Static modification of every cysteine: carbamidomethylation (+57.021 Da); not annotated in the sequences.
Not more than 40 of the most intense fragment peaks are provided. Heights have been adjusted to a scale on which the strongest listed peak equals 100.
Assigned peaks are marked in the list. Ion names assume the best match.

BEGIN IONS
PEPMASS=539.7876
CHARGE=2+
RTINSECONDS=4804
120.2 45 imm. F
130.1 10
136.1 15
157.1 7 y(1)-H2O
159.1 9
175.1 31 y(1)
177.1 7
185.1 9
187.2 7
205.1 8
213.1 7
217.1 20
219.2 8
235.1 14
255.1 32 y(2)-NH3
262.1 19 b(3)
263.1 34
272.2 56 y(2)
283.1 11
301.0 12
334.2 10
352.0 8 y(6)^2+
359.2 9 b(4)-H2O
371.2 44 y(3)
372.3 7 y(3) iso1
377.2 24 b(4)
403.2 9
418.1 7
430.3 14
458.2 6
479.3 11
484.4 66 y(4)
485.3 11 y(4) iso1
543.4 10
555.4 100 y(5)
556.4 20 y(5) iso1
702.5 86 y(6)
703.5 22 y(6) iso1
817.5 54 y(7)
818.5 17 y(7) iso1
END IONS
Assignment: GGFDFAIVPR
ID confidence: very strong
Other contenders: none in contention
Elemental formula: C51H75N13O13
Share of listed intensity explained: 73%

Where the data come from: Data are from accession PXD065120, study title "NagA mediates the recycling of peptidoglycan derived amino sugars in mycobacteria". Organism of origin: Mycolicibacterium smegmatis. The sample: material: whole cells; medium: Middlebrook 7H9; time: mid-exponential phase (OD600 0.8); genotype: wild type. The protease here was trypsin. Which instrument? Orbitrap Fusion. Low-resolution MS/MS; allow 0.5 m/z on fragment masses.